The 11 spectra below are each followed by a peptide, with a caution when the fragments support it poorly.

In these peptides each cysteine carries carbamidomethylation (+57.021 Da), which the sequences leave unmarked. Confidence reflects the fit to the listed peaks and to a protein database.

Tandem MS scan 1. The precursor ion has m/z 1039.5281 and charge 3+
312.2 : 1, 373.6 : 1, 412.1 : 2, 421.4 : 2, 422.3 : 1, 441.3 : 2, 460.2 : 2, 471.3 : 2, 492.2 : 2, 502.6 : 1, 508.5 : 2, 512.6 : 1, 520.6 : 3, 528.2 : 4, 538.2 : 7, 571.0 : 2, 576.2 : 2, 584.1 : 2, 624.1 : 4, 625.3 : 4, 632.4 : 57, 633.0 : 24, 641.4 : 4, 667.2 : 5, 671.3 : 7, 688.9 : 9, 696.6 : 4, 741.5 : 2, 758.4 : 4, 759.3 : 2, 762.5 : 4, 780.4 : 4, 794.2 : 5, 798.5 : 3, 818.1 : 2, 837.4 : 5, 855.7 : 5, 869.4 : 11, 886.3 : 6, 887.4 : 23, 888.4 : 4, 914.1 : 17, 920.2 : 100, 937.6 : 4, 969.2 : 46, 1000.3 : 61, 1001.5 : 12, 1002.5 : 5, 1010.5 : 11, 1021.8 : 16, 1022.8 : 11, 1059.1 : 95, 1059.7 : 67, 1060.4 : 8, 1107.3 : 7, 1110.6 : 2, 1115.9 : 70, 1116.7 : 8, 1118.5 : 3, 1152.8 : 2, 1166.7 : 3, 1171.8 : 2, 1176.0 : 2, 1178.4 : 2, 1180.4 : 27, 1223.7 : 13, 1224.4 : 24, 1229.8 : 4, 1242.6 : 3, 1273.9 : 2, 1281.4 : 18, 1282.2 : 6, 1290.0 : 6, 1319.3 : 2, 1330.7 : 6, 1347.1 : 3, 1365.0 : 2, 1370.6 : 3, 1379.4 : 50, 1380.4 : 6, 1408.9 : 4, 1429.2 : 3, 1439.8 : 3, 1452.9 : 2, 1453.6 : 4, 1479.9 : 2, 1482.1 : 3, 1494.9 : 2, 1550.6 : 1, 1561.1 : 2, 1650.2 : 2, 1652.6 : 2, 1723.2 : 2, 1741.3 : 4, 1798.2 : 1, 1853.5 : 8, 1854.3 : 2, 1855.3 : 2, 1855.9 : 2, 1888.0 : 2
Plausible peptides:
* (+26)-VSFPVDSELPPNVSVFIPPRDSFSGSGTR (90%)
Precursor mass error: +0.3 ppm | Backbone bonds with an ion: 12 of 28
Fragment matches: b5-H2O at 538.2; y12^2+ at 632.4; b6 at 671.3; y13^2+ at 688.9; y14^2+ at 762.5; b8-H2O at 869.4; b8 or y25^3+ at 887.4; y26-NH3^3+ or y26-H2O^3+ at 914.1; y26^3+ at 920.2; y27^3+ at 969.2; b9 at 1000.3; y19^2+ at 1010.5; y20^2+ at 1059.1; y21^2+ at 1115.9; y22^2+ at 1180.4; y23^2+ at 1223.7; y24^2+ at 1281.4; y25^2+ at 1330.7; y26^2+ at 1379.4

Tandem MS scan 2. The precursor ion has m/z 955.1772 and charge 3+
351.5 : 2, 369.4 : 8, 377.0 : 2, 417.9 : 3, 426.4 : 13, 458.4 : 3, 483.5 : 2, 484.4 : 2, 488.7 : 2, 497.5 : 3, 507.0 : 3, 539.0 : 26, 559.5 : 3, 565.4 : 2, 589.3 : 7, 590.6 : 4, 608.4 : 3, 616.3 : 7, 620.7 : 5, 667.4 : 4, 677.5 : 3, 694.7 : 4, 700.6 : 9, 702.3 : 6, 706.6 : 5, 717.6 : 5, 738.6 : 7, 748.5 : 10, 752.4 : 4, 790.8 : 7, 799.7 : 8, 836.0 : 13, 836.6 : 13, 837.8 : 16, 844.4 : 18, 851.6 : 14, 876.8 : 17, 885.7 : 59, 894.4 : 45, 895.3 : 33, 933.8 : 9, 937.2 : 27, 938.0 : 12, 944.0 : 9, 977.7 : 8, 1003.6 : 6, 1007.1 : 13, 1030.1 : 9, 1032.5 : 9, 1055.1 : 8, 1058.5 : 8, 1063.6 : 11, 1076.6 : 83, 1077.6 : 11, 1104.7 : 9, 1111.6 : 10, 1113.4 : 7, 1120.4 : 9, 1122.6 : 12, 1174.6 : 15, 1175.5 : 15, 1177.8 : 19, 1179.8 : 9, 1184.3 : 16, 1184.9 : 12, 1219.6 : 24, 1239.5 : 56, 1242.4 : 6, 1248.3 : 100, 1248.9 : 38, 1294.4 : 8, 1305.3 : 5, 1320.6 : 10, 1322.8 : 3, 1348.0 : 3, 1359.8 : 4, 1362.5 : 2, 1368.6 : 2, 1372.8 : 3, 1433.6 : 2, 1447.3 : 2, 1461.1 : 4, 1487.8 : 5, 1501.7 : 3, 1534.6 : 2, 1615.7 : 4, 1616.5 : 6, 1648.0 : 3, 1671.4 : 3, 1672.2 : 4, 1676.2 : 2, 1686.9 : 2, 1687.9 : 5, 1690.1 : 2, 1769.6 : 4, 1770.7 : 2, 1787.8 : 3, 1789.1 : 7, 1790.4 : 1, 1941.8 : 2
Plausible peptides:
* HE(me)LLLGAGSGPGAGQQQATPGALLQAGPPR (85%)
* something unlisted (15%)
Formula: C124H203N39O39 | Precursor mass error: -0.1 ppm | Backbone bonds with an ion: 15 of 29
Fragment matches: y3 at 369.4; y4 at 426.4; y5 at 497.5; y11^2+ at 539.0; y6-NH3 at 608.4; b6 at 677.5; y7 at 738.6; b7 at 748.5; y17-H2O^2+ at 836.6; b18^2+ at 844.4; y8 at 851.6; b19-H2O^2+ at 885.7; b19^2+ at 894.4; y21-H2O^2+ at 977.7; b22^2+ at 1007.1; y22^2+ at 1030.1; b23^2+ at 1063.6; y11 at 1076.6; y11 iso1 at 1077.6; b24^2+ at 1120.4; y25^2+ at 1122.6; b13 at 1174.6; y12 at 1177.8; b25^2+ at 1184.3; b26^2+ at 1219.6; b27-H2O^2+ at 1239.5; b27^2+ at 1248.3; y13 at 1248.9; b16 at 1487.8; b18 at 1686.9; y17 at 1690.1; b19 at 1787.8

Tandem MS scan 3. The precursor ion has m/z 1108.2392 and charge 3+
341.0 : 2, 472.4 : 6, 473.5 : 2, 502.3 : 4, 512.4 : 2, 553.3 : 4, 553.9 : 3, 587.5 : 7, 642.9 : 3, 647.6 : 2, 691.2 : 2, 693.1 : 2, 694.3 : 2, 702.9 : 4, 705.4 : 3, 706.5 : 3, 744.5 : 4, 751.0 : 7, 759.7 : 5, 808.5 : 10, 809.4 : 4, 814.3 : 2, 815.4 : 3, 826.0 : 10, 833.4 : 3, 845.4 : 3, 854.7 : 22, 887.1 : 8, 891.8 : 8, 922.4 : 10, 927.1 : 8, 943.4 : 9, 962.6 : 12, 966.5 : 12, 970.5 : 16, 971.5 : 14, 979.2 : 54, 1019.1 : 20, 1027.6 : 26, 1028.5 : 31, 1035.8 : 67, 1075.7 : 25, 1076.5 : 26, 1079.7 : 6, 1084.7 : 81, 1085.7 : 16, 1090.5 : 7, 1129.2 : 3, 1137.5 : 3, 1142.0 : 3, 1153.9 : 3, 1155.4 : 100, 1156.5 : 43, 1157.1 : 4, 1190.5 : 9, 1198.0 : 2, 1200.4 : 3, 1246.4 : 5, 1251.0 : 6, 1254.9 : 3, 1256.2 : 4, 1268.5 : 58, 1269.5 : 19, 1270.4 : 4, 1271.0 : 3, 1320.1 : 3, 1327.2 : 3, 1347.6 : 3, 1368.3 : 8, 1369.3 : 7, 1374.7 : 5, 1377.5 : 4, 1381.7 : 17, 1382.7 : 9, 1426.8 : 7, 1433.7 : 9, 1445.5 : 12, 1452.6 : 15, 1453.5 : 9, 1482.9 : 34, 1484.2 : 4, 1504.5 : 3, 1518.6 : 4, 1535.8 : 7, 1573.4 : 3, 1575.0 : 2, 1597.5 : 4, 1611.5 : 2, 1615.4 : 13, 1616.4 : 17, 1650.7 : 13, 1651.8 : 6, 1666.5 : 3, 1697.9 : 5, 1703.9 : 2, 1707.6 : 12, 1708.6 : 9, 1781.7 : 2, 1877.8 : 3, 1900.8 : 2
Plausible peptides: none found

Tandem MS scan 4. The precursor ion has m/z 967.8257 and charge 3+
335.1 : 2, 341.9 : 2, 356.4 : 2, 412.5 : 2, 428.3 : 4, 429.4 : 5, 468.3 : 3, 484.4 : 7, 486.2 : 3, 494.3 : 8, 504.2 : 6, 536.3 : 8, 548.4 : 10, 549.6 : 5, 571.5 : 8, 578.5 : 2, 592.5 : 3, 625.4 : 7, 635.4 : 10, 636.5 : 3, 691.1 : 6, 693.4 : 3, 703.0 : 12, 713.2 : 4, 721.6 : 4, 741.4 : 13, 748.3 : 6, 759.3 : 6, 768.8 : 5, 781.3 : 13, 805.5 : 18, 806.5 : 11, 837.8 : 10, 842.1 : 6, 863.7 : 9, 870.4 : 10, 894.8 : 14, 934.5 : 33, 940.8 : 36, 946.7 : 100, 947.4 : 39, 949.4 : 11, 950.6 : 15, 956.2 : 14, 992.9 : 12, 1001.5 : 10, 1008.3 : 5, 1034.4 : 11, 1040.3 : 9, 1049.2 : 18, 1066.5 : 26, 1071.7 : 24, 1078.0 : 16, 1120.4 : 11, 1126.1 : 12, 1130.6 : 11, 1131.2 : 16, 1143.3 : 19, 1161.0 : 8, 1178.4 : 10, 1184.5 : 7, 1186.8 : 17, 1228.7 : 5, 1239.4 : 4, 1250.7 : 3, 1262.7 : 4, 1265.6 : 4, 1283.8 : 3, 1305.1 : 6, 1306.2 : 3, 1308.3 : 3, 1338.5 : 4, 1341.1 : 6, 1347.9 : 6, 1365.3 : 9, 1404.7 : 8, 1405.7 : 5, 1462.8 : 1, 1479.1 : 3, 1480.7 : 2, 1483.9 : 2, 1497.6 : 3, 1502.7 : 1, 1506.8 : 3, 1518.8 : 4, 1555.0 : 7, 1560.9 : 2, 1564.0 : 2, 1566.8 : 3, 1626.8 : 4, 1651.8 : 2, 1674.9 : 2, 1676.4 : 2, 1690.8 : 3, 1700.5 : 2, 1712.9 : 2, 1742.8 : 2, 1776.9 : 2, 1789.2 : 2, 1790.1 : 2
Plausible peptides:
* (+26)-LSDSTLKETLLNGVGYLHEGLSPM(ox)ER (75%)
* (+26)-LSDSTLKETLLNGVGYLHEGLSP(ox)MER (10%)
* something unlisted (15%)
Positional isomers that this scan does not fully resolve.
Fragment matches, assuming the first: b4 at 429.4; y9^2+ at 536.3; y4 at 548.4; y4 iso1 at 549.6; b6-H2O at 625.4; y5 at 635.4; y5 iso1 at 636.5; y12^2+ at 703.0; y6 at 748.3; y14^2+ at 781.3; y7 at 805.5; y7 iso1 at 806.5; y15^2+ at 837.8; y16^2+ at 894.8; y8 at 934.5; b9 or y18^2+ at 1001.5; b19-H2O^2+ at 1040.3; b19^2+ at 1049.2; y19^2+ at 1066.5; y9 at 1071.7; b20^2+ at 1078.0; y20^2+ at 1130.6; y10 at 1184.5; y21^2+ at 1186.8; y24^2+ at 1338.5; y12 at 1404.7; y12 iso1 at 1405.7; b15 at 1555.0; y14 at 1560.9; y15 at 1674.9

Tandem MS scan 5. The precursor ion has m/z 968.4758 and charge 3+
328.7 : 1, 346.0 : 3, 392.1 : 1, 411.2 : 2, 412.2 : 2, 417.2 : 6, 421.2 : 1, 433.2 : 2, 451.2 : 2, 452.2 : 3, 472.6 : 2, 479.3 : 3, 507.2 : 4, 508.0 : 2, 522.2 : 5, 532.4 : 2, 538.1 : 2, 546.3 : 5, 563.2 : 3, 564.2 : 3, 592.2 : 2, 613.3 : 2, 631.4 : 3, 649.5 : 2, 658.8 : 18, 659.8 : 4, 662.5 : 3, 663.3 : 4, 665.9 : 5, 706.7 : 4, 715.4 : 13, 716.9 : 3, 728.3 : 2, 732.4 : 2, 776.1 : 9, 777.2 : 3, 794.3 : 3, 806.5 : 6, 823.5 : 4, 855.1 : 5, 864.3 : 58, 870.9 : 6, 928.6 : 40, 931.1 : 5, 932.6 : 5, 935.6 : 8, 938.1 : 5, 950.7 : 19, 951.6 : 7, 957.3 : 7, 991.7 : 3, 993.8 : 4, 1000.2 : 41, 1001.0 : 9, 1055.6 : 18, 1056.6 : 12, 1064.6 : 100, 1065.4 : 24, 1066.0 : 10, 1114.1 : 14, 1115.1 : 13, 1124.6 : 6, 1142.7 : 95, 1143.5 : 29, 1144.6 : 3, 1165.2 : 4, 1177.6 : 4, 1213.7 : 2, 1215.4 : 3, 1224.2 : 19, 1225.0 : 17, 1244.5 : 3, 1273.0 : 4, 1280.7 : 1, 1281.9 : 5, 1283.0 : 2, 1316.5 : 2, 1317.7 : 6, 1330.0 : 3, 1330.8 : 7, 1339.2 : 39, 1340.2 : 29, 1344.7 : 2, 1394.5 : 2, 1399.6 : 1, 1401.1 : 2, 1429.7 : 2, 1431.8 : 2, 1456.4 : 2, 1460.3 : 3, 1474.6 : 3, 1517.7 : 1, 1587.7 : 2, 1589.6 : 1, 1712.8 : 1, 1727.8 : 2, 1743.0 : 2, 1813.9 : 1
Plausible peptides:
* LIDDYGVEE(me)EPAELPEGTSLTVDNKR (50%)
* LIDDYGVEEE(me)PAELPEGTSLTVDNKR (30%)
* LIDDYGVE(me)EEPAELPEGTSLTVDNKR (5%)
* something unlisted (15%)
Positional isomers that this scan does not fully resolve.
Fragment matches, assuming the first: y3 at 417.2; y5 at 631.4; y12^2+ at 658.8; y13^2+ or y6-NH3 at 715.4; y6 at 732.4; b7 at 776.1; b7 iso1 at 777.2; b14^2+ at 794.3; y16^2+ at 864.3; y17^2+ at 928.6; y8 at 932.6; y18^2+ at 1000.2; y19-H2O^2+ at 1055.6; y19^2+ at 1064.6; y20^2+ at 1114.1; y21^2+ at 1142.7; y22^2+ at 1224.2; y23^2+ at 1281.9; y24^2+ at 1339.2; y13 at 1429.7; b13 at 1474.6; b14 at 1587.7; b16 at 1813.9

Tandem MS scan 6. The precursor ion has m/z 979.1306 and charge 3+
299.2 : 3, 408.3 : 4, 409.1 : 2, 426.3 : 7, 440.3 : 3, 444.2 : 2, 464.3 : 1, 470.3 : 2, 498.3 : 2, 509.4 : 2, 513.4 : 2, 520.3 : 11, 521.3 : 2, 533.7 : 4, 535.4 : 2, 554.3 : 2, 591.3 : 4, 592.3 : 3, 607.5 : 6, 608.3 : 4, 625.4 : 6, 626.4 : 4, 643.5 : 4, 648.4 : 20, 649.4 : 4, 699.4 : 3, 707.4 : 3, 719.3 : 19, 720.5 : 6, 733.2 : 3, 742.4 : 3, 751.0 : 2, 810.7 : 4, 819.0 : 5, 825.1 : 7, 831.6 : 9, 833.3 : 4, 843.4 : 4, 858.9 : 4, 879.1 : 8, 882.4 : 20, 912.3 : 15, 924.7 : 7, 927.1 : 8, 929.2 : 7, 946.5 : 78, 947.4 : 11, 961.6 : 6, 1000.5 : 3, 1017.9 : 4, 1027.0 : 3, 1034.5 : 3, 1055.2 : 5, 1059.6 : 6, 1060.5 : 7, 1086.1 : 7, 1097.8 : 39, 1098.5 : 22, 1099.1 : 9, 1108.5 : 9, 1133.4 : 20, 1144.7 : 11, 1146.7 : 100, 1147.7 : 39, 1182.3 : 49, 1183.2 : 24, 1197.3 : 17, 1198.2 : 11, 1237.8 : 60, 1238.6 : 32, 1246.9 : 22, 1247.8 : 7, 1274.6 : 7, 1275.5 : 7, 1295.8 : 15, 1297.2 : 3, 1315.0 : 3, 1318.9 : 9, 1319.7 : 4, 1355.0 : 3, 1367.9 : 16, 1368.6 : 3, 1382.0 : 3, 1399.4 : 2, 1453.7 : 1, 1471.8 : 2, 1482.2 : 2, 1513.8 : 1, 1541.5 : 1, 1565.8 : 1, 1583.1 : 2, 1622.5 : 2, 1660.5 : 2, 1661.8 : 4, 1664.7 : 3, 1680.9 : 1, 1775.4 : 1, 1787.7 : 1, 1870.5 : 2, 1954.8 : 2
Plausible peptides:
* SLGSVQAPSYGARPVSSAAS(ph)VYAGAGGSGSR at M+1 (65%)
* SLGSVQAPSYGARPVS(ph)SAASVYAGAGGSGSR at M+1 (15%)
* SLGSVQAPSYGARPVSS(ph)AASVYAGAGGSGSR at M+1 (5%)
Positional isomers that this scan does not fully resolve.
Fragment matches, assuming the first: b5-H2O at 426.3; b5 at 444.2; y6 at 520.3; y6 iso1 at 521.3; b6-H2O at 554.3; y7 at 591.3; b7-H2O at 625.4; b7 at 643.5; y8 at 648.4; y8 iso1 at 649.4; y9 at 719.3; y10 at 882.4; y29^3+ at 912.3; prec-H3PO4^3+ at 946.5; b21^2+ at 1027.0; b22-H3PO4^2+ at 1059.6; y23^2+ at 1098.5; b22^2+ at 1108.5; y25-H3PO4^2+ at 1133.4; y24^2+ at 1146.7; y25^2+ at 1182.3; y26-H3PO4^2+ at 1197.3; b13 at 1274.6; b13 iso1 at 1275.5; y27^2+ at 1295.8; y29-H3PO4^2+ at 1318.9; y29^2+ at 1367.9

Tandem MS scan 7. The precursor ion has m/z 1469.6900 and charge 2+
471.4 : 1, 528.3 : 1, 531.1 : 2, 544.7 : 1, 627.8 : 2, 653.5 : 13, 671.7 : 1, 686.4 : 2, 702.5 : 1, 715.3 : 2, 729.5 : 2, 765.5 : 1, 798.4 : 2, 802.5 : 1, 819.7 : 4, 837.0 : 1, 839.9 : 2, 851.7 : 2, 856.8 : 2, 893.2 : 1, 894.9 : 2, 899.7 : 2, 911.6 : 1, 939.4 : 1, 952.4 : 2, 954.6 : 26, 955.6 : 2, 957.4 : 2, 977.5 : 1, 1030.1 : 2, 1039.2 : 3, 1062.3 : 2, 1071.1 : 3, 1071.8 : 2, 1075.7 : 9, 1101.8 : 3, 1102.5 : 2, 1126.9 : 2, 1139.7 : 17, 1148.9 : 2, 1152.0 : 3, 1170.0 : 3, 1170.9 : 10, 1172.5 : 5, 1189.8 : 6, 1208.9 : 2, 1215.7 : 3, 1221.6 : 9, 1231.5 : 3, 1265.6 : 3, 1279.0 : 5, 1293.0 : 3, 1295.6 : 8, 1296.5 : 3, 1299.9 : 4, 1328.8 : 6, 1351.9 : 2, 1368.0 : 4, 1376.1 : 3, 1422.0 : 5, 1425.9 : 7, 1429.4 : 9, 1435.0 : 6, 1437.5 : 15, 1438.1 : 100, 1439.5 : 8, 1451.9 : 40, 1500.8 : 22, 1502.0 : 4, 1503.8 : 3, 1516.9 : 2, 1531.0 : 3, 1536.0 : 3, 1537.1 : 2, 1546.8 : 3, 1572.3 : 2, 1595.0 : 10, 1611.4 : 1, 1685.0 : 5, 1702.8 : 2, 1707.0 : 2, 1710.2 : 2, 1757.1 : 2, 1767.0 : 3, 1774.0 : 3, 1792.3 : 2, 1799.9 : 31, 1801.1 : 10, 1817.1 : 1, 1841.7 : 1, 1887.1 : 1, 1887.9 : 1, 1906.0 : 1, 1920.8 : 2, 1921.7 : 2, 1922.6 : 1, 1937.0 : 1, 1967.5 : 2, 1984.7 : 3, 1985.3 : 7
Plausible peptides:
* (+26)-RLLEDGEDFNLGDALDSSNSM(ox)QTIQK (70%)
* something unlisted (30%)
Fragment matches: b5 at 653.5; b8 at 954.6; b8 iso1 at 955.6; b9 at 1101.8; y10 at 1139.7; b10 at 1215.7; y23^2+ at 1265.6; b11 at 1328.8; b13 at 1500.8; b13 iso1 at 1502.0; y14-H2O at 1536.0; y14-H2O iso1 at 1537.1; b15 at 1685.0; y16-NH3 at 1707.0; b16 at 1799.9; b16 iso1 at 1801.1

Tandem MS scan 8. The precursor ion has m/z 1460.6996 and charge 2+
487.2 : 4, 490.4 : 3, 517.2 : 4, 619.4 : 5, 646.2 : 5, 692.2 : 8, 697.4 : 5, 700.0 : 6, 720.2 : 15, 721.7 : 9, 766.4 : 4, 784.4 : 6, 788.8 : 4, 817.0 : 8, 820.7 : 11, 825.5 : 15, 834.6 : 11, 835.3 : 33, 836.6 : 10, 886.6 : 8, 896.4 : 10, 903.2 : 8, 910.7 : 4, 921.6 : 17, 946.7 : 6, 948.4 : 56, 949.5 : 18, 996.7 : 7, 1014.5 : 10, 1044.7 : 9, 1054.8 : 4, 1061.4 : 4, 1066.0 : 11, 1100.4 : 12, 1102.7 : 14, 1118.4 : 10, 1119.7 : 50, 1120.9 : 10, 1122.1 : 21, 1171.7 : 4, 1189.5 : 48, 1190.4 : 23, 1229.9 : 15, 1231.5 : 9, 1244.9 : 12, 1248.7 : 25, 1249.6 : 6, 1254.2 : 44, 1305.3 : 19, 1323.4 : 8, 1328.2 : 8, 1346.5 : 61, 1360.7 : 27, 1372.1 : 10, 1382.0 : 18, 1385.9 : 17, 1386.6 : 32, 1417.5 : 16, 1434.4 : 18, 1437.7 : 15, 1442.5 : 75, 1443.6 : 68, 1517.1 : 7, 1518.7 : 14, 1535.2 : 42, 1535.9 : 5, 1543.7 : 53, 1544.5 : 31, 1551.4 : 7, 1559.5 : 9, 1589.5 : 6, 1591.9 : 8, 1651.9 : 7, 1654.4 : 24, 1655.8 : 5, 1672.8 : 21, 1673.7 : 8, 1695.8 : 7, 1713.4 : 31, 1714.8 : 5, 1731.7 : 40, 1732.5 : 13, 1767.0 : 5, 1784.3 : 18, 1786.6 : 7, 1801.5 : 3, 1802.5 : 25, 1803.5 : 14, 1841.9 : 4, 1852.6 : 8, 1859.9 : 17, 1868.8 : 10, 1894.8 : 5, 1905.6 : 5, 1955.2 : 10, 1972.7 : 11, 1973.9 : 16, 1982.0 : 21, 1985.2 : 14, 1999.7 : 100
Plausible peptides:
* TQLASW(diox)SDPTEETGPVAGILDTETLEK (85%)
* something unlisted (15%)
Formula: C125H198N30O50 | Precursor mass error: -0.9 ppm | Backbone bonds with an ion: 14 of 26
Fragment matches: y5 at 619.4; y6 at 720.2; y7 at 835.3; b8-H2O at 903.2; y8 at 948.4; y8 iso1 at 949.5; y9 at 1061.4; y10-H2O at 1100.4; y10 at 1118.4; y11-H2O at 1171.7; y11 at 1189.5; y11 iso1 at 1190.4; b11-NH3 at 1231.5; y23^2+ at 1254.2; y25^2+ at 1346.5; y13 at 1385.9; y14 at 1442.5; y14 iso1 at 1443.6; b14 at 1535.2; y15 at 1543.7; y15 iso1 at 1544.5; y16-NH3 at 1655.8; y16 at 1672.8; y16 iso1 at 1673.7; b16-NH3 at 1714.8; b16 at 1731.7; b16 iso1 at 1732.5; b17 at 1802.5; b17 iso1 at 1803.5; b18 at 1859.9; b19 at 1972.7; y19 at 1999.7

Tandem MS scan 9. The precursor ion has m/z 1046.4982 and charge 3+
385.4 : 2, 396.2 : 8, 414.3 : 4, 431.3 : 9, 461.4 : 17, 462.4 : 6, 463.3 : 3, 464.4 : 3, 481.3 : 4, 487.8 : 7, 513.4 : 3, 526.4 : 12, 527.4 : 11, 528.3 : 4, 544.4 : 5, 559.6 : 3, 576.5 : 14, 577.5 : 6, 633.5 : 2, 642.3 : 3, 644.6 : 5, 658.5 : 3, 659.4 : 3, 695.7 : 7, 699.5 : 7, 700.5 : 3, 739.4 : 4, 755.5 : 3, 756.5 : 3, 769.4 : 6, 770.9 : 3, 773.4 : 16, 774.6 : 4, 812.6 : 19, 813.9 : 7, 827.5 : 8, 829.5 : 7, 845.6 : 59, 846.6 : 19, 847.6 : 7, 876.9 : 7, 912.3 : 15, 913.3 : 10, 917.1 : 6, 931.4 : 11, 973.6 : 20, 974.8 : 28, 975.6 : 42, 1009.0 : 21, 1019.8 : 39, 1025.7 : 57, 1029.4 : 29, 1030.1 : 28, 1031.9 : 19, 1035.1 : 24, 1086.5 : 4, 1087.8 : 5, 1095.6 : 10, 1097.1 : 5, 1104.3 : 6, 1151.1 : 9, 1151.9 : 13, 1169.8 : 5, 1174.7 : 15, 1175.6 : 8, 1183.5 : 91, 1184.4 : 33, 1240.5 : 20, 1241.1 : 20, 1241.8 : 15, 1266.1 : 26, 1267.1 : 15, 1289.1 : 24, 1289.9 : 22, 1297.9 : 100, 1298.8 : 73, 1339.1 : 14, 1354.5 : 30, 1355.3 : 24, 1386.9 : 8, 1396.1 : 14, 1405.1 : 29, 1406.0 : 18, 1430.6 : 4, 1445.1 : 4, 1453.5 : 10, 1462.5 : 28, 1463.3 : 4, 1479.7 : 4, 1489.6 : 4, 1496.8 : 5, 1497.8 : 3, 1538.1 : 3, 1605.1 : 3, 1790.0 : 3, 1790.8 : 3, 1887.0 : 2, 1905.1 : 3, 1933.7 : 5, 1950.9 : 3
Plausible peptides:
* NTNTINN(deam)GTQQQAQSM(ox)TTTIKPGDDWKK (60%)
* NTNTIN(deam)NGTQQQAQSM(ox)TTTIKPGDDWKK (20%)
* something unlisted (20%)
Positional isomers that this scan does not fully resolve.
Fragment matches, assuming the first: b4 at 431.3; y3 at 461.4; y3 iso1 at 462.4; b5-H2O at 526.4; b5 at 544.4; y4 at 576.5; y4 iso1 at 577.5; b6 at 658.5; y12^2+ at 695.7; b7-H2O at 755.5; b7 at 773.4; b7 iso1 at 774.6; y14^2+ or b8-H2O at 812.6; y7 at 845.6; y7 iso1 at 846.6; y15^2+ at 876.9; y16^2+ at 912.3; y8 at 973.6; y27^3+ at 1009.0; y19^2+ at 1104.3; y21^2+ at 1183.5; y22^2+ at 1240.5; y23^2+ at 1297.9; b25^2+ at 1339.1; y24^2+ at 1354.5; b13 at 1386.9; y25-H2O^2+ at 1396.1; y25^2+ at 1405.1

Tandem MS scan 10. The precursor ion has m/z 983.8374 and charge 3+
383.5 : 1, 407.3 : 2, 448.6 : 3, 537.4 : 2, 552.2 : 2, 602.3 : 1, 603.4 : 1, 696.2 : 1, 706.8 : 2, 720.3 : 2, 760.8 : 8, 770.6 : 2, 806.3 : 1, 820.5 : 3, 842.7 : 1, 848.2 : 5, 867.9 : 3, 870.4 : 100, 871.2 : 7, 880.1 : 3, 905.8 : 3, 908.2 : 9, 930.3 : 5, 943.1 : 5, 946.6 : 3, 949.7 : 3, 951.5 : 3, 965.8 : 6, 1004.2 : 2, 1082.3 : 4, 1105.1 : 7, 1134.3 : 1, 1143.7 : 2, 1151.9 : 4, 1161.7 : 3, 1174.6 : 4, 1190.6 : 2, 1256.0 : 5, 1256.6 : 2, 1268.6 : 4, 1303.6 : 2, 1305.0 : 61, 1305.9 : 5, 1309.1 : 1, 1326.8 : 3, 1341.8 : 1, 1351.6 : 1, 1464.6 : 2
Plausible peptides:
* DLLPSDM(ox)AVALLEAQAGTGHIIDPATSAR (30%)
* DLLPSDMAVALLEAQAGTGH(ox)IIDPATSAR (5%)
* something unlisted (65%)
Positional isomers that this scan does not fully resolve.
Fragment matches, assuming the first: y26^3+ at 870.4; y27^3+ at 908.2; b23^2+ at 1174.6; y26^2+ at 1305.0

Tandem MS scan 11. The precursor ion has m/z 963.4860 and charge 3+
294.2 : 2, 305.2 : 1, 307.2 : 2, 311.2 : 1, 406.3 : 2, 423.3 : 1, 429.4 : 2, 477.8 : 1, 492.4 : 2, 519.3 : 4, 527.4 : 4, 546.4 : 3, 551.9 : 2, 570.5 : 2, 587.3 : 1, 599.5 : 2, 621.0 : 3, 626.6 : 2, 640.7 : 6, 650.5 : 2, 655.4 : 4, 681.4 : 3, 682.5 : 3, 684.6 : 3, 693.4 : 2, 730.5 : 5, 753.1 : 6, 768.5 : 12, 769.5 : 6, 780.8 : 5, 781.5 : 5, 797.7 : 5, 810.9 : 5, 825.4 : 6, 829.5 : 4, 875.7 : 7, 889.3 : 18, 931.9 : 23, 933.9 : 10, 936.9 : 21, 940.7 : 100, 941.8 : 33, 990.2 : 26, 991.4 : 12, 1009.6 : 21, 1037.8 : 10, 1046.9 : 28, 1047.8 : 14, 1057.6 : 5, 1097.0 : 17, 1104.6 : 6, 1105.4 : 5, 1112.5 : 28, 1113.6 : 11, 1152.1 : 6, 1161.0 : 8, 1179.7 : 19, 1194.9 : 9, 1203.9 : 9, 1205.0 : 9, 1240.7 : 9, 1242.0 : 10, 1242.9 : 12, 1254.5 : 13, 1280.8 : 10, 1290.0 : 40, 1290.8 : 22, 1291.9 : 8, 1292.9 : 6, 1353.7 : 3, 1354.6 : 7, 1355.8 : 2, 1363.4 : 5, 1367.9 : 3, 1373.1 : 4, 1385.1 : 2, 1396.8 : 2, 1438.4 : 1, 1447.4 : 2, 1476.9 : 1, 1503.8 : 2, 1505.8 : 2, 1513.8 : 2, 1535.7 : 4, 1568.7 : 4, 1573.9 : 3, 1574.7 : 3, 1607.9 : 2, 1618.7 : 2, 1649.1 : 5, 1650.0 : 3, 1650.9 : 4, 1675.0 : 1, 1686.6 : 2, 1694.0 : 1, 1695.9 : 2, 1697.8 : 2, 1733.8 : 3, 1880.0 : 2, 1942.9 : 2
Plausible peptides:
* YM(ox)ATSQVLVPSKDVLQGTEE(me)YLVCK (70%)
* YM(ox)ATSQVLVPSKDVLQGTE(me)EYLVCK (15%)
* something unlisted (15%)
Positional isomers that this scan does not fully resolve.
Fragment matches, assuming the first: y2 at 307.2; b2 at 311.2; y3 at 406.3; y4 at 519.3; y10^2+ at 621.0; b6-NH3 at 681.4; b14^2+ at 768.5; y6 at 825.4; b16^2+ at 889.3; y16-H2O^2+ or y16-NH3^2+ at 931.9; y16^2+ at 940.7; y17^2+ at 990.2; b9 at 1009.6; y18-H2O^2+ at 1037.8; y18^2+ at 1046.9; y9 at 1112.5; y9 iso1 at 1113.6; y21-H2O^2+ at 1194.9; y21^2+ at 1203.9; y10 at 1240.7; b22^2+ at 1242.0; y22^2+ at 1254.5; y23-H2O^2+ at 1280.8; y23^2+ at 1290.0; y11 at 1353.7; b14 at 1535.7; b15 at 1649.1; b15 iso1 at 1650.0; y14 at 1695.9; y16 at 1880.0

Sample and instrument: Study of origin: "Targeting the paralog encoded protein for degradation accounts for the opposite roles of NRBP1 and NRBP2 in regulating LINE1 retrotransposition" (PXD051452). The sample derives from Homo sapiens. The protease here was trypsin. Fragments were measured at unit resolution, so match them within 0.5 m/z.